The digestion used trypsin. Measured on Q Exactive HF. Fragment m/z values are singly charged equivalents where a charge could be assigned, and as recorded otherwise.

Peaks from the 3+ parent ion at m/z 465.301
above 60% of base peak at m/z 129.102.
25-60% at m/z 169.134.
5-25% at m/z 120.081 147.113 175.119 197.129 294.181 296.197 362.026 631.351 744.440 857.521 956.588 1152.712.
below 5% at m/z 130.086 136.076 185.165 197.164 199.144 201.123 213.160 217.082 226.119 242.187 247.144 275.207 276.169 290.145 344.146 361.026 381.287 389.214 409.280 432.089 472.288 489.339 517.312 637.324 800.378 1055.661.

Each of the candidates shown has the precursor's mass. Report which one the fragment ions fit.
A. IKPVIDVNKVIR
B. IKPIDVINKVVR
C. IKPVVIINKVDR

Select C (IKPVVIINKVDR). The counts of b and y ions that match are 5 for A, 4 for B and 11 for C.

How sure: 0.99
Assigned peaks:
175.12: y1
290.15: y2
389.21: y3
517.31: y4
631.35: y5
744.44: y6
857.52: y7
956.59: y8
1055.66: y9
1152.71: y10
242.19: b2
296.20: internal PVV
409.28: internal PVVI